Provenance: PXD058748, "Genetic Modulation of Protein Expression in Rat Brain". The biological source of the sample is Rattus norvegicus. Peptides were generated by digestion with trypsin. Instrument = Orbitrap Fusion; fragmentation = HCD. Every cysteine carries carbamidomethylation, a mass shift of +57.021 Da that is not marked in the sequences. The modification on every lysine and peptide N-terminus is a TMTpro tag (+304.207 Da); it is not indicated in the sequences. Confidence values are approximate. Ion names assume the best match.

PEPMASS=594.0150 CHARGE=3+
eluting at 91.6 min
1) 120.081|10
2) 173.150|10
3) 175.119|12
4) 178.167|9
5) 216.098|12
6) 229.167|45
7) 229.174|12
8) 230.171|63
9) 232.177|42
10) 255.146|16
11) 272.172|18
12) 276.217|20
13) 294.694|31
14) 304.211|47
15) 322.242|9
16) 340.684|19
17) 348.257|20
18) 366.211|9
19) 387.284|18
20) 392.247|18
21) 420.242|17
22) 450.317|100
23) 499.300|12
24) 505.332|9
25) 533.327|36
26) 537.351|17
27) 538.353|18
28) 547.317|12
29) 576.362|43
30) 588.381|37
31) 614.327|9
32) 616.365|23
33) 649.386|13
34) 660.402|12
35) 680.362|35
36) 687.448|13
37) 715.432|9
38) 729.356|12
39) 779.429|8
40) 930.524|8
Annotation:
588.381 y2 +HK
294.694 y2^2+
687.448 y3 +V
420.242 b1 +D
533.327 b2 +L
680.362 b3 +M(+15.99)
779.429 b4 +V
616.365 b3-64
715.432 b4-64
930.524 b6-64
392.247 a1
505.332 a2
Interpretation: DLM(+15.99)VSQVVHK (0.99)
PTMs: oxidation on M3
Mass error: +1.2 ppm
Matched intensity: 28%
Backbone bonds with an ion: 6 of 9
Neutral mass: 1779.023 Da